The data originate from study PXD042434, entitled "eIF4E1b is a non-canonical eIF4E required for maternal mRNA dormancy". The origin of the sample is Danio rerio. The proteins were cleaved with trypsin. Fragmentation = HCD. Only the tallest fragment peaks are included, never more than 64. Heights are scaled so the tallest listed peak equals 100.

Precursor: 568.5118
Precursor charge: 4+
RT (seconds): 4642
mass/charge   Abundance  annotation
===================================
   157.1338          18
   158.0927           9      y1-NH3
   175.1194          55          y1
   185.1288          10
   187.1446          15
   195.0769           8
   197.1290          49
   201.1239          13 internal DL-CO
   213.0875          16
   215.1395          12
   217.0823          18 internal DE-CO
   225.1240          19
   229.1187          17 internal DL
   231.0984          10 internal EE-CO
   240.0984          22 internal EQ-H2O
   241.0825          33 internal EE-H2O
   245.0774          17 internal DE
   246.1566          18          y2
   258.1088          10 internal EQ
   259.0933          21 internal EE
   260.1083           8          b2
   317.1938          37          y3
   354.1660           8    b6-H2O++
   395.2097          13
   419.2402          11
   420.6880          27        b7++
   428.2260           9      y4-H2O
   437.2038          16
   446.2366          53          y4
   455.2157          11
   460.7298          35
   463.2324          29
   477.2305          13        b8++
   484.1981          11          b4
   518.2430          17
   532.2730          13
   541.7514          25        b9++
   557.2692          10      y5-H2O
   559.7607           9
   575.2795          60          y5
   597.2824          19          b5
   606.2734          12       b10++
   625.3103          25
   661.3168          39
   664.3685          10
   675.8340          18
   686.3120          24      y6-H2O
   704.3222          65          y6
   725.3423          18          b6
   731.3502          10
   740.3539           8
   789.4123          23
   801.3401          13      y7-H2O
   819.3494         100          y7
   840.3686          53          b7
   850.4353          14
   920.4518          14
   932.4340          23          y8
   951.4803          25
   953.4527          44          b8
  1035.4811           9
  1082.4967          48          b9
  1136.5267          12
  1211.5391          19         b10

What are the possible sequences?
MQSHIQDLEEQLDEEEAAR [near certain, 99%]

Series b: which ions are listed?
b2, b4, b5, b6, b7, b8, b9 and b10.

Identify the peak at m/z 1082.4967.
Assignment for m/z 1082.4967: b9, i.e. the first 9 residues (MQSHIQDLE), charge 1+.

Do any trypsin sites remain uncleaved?
Zero.